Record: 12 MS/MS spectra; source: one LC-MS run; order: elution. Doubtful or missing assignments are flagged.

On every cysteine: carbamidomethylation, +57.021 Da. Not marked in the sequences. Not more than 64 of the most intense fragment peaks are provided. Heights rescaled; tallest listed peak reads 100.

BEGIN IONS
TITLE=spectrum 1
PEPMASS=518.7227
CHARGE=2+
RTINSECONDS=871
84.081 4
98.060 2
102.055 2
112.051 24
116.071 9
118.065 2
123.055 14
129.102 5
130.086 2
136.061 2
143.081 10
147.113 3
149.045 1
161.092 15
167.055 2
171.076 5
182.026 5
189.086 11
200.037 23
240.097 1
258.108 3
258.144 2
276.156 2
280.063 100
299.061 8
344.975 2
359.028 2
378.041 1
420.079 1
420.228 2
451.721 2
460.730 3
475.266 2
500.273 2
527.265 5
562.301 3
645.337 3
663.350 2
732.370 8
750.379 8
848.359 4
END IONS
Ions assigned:
- 147.113: y1
- 848.359: y7
- 189.086: b2
- 129.102: y1-H2O
- 130.086: y1-NH3
- 475.266: y4-H3PO4
- 562.301: y5-H3PO4
- 663.350: y6-H3PO4
- 750.379: y7-H3PO4
- 171.076: b2-H2O
- 258.108: b3-H2O
- 161.092: a2
- 84.081: K-NH3 immonium
Candidate: STSTSS[Phospho]MKK - 65% / STSTS[Phospho]SMKK - 20% / STS[Phospho]TSSMKK - 5%

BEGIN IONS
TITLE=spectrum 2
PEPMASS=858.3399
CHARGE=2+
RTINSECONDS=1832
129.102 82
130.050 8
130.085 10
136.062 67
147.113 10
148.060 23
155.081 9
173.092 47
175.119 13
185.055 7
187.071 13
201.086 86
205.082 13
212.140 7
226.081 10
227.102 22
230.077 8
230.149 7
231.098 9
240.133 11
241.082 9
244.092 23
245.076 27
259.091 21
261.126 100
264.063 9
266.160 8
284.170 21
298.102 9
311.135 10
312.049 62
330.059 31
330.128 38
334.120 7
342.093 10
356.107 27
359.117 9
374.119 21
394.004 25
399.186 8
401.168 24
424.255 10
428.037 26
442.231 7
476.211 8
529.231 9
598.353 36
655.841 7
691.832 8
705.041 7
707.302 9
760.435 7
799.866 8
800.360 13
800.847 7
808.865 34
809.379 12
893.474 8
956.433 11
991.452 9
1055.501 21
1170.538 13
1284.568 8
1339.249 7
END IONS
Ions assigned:
- 148.060: y1
- 205.082: y2
- 334.120: y3
- 201.086: b2
- 330.128: b3
- 401.168: b4
- 529.231: b5
- 130.050: y1-H2O
- 187.071: y2-H2O
- 956.433: b9-H3PO4
- 1055.501: b10-H3PO4
- 1170.538: b11-H3PO4
- 1284.568: b12-H3PO4
- 707.302: b13-H3PO4^2+
- 173.092: a2
- 359.117: DNE internal
Candidate: AEEAQKT[Phospho]ESVDNEGE - 65% / AEEAQKTES[Phospho]VDNEGE - 30%

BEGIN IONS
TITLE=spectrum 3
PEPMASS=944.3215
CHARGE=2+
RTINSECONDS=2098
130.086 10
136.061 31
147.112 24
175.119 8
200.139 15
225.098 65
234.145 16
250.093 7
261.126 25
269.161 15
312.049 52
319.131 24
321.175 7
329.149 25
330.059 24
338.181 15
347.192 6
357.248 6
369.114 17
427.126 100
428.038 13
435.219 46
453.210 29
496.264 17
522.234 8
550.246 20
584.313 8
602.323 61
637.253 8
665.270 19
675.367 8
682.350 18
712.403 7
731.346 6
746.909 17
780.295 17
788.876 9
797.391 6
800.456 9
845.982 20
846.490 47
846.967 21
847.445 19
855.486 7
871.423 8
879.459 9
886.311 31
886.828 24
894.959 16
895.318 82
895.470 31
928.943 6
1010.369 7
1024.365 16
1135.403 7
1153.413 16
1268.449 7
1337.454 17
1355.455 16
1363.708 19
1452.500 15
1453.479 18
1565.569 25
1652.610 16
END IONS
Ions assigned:
- 147.112: y1
- 234.145: y2
- 321.175: y3
- 435.219: y5
- 550.246: y6
- 665.270: y7
- 780.295: y8
- 895.318: y9
- 1024.365: y10
- 1153.413: y11
- 1268.449: y12
- 225.098: b2
- 338.181: b3
- 453.210: b4
- 130.086: y1-NH3
- 1135.403: y11-H2O
- 1337.454: y13-H3PO4
- 1452.500: y14-H3PO4
- 1565.569: y15-H3PO4
- 1652.610: y16-H3PO4
- 522.234: b5-H3PO4
- 637.253: b6-H3PO4
- 1010.369: b9-H3PO4
- 1355.455: b12-H3PO4
Candidate: HSLDS[Phospho]DEEDDDDGGSSK - 99%
Share of listed intensity explained: 39%
Order not shown by the fragments: H1-S2

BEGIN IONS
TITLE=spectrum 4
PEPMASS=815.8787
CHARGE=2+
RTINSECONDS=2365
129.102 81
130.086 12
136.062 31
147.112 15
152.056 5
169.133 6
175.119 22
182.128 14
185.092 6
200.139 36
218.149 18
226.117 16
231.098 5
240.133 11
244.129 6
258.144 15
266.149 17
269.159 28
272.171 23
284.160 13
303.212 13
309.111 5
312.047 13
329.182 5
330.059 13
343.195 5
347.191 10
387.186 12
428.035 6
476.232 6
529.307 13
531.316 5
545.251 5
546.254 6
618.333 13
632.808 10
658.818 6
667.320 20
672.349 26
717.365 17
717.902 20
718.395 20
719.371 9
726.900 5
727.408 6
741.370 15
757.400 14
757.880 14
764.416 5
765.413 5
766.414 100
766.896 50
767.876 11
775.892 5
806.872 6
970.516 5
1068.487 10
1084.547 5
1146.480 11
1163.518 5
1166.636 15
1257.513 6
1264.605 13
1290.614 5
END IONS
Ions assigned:
- 147.112: y1
- 218.149: y2
- 347.191: y3
- 476.232: y4
- 672.349: y6
- 1068.487: y9
- 1264.605: y11
- 632.808: y11^2+
- 200.139: b2
- 129.102: y1-H2O
- 130.086: y1-NH3
- 329.182: y3-H2O
- 741.370: y7-H3PO4
- 970.516: y9-H3PO4
- 1166.636: y11-H3PO4
- 667.320: y12-H3PO4^2+
- 182.128: b2-H2O
- 269.159: b3-H3PO4
- 545.251: b5-H2O
- 766.896: precursor-H3PO4^2+
- 806.872: precursor-H2O^2+
Candidate: AKS[Phospho]PVTKS[Phospho]PVEEAK - 98%
Share of listed intensity explained: 42%
Order not shown by the fragments: A1-K2, P4-V5, T6-S8, P9-V10

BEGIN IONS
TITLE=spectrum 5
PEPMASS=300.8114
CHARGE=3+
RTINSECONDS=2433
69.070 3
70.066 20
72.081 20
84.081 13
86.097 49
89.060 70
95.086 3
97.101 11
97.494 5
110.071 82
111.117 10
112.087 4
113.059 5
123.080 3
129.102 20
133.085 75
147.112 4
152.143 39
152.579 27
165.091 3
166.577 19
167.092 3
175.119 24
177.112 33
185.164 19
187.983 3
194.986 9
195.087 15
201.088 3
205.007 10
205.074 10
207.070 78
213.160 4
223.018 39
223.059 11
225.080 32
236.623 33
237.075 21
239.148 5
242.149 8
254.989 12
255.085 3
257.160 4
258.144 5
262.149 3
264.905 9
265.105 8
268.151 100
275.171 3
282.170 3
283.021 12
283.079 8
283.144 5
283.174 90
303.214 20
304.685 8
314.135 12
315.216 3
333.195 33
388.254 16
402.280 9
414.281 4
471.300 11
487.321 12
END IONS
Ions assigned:
- 175.119: y1
- 303.214: y2
- 402.280: y3
- 195.087: b2
- 166.577: b3^2+
- 471.300: y4-H3PO4
- 304.685: y5-H3PO4^2+
- 333.195: y6-H3PO4^2+
- 314.135: b3-H2O
- 201.088: b4-H3PO4^2+
- 167.092: a2
- 268.151: precursor-H3PO4^3+
- 72.081: V immonium
- 84.081: K-NH3 immonium
- 110.071: H immonium
- 112.087: R-NH3 immonium
Candidate: HGHS[Phospho]VKR - 99%
Share of listed intensity explained: 30%
Order not shown by the fragments: H1-G2

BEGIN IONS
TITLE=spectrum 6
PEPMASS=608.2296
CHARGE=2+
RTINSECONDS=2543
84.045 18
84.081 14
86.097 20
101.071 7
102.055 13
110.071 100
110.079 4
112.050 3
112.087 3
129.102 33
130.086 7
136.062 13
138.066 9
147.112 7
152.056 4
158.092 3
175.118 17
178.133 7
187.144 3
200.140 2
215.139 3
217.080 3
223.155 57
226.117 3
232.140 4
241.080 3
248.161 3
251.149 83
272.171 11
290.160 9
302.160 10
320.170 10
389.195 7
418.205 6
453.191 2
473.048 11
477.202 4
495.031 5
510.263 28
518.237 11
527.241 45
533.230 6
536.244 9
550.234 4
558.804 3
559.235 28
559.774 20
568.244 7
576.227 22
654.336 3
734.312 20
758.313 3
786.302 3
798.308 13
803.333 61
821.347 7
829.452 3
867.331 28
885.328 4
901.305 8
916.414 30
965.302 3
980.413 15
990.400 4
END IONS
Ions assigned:
- 175.118: y1
- 453.191: y3
- 798.308: y6
- 965.302: y7
- 251.149: b2
- 158.092: y1-NH3
- 389.195: y3-CH4SO
- 518.237: y4-CH4SO
- 734.312: y6-CH4SO
- 867.331: y7-H3PO4
- 901.305: y7-CH4SO
- 980.413: y8-H3PO4
- 320.170: b3-H3PO4
- 536.244: b5-H3PO4
- 223.155: a2
- 559.235: precursor-H3PO4^2+
- 576.227: precursor-CH4SO^2+
- 217.080: SE internal
- 84.045: E-H2O immonium
- 86.097: L/I immonium
- 102.055: E immonium
- 110.071: H immonium
- 112.087: R-NH3 immonium
Candidate: HLS[Phospho]SEEM[Oxidation]MR - 50% / HLS[Phospho]SEEMM[Oxidation]R - 45%

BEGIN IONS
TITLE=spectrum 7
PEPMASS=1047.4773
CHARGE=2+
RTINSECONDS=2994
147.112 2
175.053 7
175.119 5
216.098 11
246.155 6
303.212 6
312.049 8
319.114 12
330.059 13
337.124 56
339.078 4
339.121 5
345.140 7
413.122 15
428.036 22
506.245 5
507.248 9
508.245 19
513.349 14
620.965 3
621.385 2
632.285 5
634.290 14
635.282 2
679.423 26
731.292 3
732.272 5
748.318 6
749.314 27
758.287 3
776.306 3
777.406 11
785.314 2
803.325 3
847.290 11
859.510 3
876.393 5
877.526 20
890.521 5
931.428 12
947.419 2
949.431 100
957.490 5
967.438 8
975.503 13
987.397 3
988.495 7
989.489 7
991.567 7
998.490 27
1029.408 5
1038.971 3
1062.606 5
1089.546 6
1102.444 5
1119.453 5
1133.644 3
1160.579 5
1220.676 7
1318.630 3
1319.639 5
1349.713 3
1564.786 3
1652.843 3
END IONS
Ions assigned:
- 147.112: y1
- 303.212: y2
- 513.349: y4
- 777.406: y6
- 975.503: y8
- 1089.546: y9
- 1160.579: y10
- 216.098: b2
- 345.140: b3
- 776.306: b8
- 1119.453: b12
- 679.423: y6-H3PO4
- 877.526: y8-H3PO4
- 957.490: y8-H2O
- 991.567: y9-H3PO4
- 1062.606: y10-H3PO4
- 1133.644: y11-H3PO4
- 1220.676: y12-H3PO4
- 1349.713: y13-H3PO4
- 1564.786: y16-H3PO4
- 931.428: y18-NH3^2+
- 758.287: b8-H2O
- 987.397: b11-H2O
- 998.490: precursor-H3PO4^2+
- 1038.971: precursor-NH3^2+
Candidate: SQESGGTESAANPTPS[Phospho]PIRK - 99%
Share of listed intensity explained: 33%
Order not shown by the fragments: S1-Q2, S4-E8, S9-A10, P13-T14, P15-S16, P17-I18

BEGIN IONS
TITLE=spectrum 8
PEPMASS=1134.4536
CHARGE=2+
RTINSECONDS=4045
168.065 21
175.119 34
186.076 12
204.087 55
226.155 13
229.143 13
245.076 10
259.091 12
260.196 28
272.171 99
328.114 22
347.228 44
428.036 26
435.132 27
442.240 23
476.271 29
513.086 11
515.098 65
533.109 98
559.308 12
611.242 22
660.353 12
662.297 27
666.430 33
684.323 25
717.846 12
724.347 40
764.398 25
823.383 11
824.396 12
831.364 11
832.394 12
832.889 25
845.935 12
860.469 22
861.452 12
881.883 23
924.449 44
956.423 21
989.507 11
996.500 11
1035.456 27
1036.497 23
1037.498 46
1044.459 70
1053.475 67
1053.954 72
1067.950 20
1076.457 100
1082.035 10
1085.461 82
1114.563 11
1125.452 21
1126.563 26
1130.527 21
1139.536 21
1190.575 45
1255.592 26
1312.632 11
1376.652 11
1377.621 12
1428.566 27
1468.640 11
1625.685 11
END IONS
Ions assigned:
- 260.196: y2
- 347.228: y3
- 476.271: y4
- 724.347: y6
- 1190.575: y10
- 1376.652: y12
- 259.091: b2
- 559.308: y5-CH4SO
- 660.353: y6-CH4SO
- 860.469: y8-CH4SO
- 989.507: y9-CH4SO
- 1036.497: y9-NH3
- 1312.632: y12-CH4SO
- 831.364: y15-H3PO4^2+
- 956.423: y17-H3PO4^2+
- 328.114: b3-H2O
- 1085.461: precursor-H3PO4^2+
- 1125.452: precursor-H2O^2+
Candidate: EESYES[Phospho]SGEHESLTM[Oxidation]ESLK - 65% / EESYESS[Phospho]GEHESLTM[Oxidation]ESLK - 15%

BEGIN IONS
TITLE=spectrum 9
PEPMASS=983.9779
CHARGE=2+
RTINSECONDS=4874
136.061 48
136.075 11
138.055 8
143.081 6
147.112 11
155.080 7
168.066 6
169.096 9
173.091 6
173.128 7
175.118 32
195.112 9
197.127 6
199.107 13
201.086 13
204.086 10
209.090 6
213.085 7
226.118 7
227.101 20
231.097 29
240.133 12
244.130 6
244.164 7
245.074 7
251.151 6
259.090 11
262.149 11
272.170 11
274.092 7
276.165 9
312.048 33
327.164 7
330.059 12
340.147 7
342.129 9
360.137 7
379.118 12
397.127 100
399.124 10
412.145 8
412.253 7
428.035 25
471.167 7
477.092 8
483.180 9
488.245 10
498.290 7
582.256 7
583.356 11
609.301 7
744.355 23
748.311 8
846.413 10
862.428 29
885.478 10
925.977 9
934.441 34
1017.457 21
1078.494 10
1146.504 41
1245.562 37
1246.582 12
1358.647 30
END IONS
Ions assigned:
- 175.118: y1
- 276.165: y2
- 744.355: y6
- 1017.457: y9
- 1146.504: y10
- 1245.562: y11
- 1358.647: y12
- 609.301: b5
- 846.413: b15^2+
- 412.253: b4-H3PO4
Candidate: KTS[Phospho]LVIVESADNQPETR - 55% / KT[Phospho]SLVIVESADNQPETR - 40%

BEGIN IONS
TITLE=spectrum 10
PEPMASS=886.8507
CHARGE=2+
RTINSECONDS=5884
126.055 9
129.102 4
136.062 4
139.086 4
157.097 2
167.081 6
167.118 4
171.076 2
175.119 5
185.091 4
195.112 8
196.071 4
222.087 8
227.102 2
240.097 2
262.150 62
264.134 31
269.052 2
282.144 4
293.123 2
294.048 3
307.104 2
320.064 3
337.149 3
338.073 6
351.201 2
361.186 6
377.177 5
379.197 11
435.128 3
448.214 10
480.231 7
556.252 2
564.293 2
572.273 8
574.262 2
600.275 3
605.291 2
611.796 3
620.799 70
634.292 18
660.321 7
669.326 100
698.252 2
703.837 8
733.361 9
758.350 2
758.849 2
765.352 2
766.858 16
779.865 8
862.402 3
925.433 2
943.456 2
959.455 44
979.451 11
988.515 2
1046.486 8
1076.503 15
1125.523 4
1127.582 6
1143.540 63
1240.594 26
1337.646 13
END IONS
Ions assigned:
- 175.119: y1
- 262.150: y2
- 377.177: y3
- 448.214: y4
- 634.292: y5
- 733.361: y6
- 862.402: y7
- 959.455: y8
- 480.231: y8^2+
- 1046.486: y9
- 1143.540: y10
- 572.273: y10^2+
- 1240.594: y11
- 620.799: y11^2+
- 1337.646: y12
- 669.326: y12^2+
- 269.052: b2
- 1125.523: y10-H2O
- 611.796: y11-H2O^2+
- 660.321: y12-H2O^2+
- 703.837: y13-H3PO4^2+
- 171.076: b2-H3PO4
- 338.073: b3-H3PO4
- 435.128: b4-H3PO4
- 157.097: PS-CO internal
- 167.081: PS-H2O internal
- 167.118: PP-CO internal
- 185.091: PS internal
- 195.112: PP internal
- 227.102: PE internal
- 264.134: PPS-H2O internal
- 282.144: PPS internal
- 379.197: PPPS internal
- 605.291: PPPSPE internal
Candidate: S[Phospho]TS[Phospho]PPPSPEVWADSR - 65% / ST[Phospho]S[Phospho]PPPSPEVWADSR - 30%

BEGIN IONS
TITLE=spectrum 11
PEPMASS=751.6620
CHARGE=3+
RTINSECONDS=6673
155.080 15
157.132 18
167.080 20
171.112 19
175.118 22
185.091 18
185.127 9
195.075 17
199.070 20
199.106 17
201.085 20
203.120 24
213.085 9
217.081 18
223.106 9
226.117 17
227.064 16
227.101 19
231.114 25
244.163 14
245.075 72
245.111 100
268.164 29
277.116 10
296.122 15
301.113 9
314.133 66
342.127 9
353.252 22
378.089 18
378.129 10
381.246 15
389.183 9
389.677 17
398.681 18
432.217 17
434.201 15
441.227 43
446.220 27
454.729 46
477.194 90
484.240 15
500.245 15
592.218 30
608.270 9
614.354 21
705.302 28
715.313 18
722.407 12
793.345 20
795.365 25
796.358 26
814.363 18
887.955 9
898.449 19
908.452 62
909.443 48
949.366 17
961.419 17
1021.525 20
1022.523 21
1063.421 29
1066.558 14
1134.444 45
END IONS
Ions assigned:
- 245.111: y2
- 795.365: b7
- 908.452: b8
- 454.729: b8^2+
- 1021.525: b9
- 227.101: y2-H2O
- 314.133: y3-H3PO4
- 477.194: y4-H3PO4
- 592.218: y5-H3PO4
- 705.302: y6-H3PO4
- 949.366: y8-H3PO4
- 1063.421: y9-H3PO4
- 1134.444: y10-H3PO4
- 389.183: b7-H2O^2+
- 389.677: b7-NH3^2+
- 446.220: b8-NH3^2+
- 157.132: AL-CO internal
- 185.127: AL internal
- 199.070: SE-H2O internal
- 201.085: EA internal
- 217.081: SE internal
- 227.064: DE-H2O internal
- 245.075: DE internal
- 301.113: AND internal
- 1022.523: b9 iso1
Candidate: HKQNSEALIANDELDYS[Phospho]PE - 99%
Share of listed intensity explained: 54%
Order not shown by the fragments: H1-A7, A10-S17, P18-E19

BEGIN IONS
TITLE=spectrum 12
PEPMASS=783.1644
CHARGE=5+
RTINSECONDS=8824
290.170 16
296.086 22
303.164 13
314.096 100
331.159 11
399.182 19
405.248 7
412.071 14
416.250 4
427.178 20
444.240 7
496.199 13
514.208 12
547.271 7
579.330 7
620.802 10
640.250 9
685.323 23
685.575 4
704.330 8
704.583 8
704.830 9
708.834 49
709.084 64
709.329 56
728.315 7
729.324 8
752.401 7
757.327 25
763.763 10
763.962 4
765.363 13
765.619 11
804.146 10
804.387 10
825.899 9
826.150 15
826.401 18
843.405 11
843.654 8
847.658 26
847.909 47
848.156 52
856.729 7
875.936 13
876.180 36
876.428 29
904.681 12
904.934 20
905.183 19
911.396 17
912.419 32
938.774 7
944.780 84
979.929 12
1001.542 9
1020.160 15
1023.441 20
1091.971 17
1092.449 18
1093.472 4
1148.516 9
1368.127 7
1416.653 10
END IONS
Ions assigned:
- 579.330: y4
- 290.170: y4^2+
- 547.271: y10^2+
- 620.802: y11^2+
- 685.323: y12^2+
- 911.396: y16^2+
- 979.929: y17^2+
- 1023.441: y18^2+
- 1091.971: y19^2+
- 728.315: y19^3+
- 1148.516: y20^2+
- 1368.127: y25^2+
- 912.419: y25^3+
- 944.780: y26^3+
- 412.071: b3
- 1416.653: b14
- 314.096: b3-H3PO4
- 427.178: b4-H3PO4
- 514.208: b5-H3PO4
- 757.327: b8-H3PO4
- 331.159: SSGV internal
Candidate: S[Phospho]EDLSSGVPKPPAASILHSHSYSDEFGPSGTDFTRR - 90%
Share of listed intensity explained: 38%
Order not shown by the fragments: S1-D3, L4-K10, P12-A14, S15-I16, S21-D24, G27-D32, F33-R36

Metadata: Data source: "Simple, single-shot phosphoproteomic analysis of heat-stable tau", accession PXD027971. The study's record names Macaca mulatta and Rattus norvegicus. The sample: material: dorsolateral prefrontal cortex; time: 25.3 years of age; age group: aged; extract: heat-stable fraction, TiO2 phosphopeptide enrichment. The sample was digested using trypsin. Instrument | Q Exactive.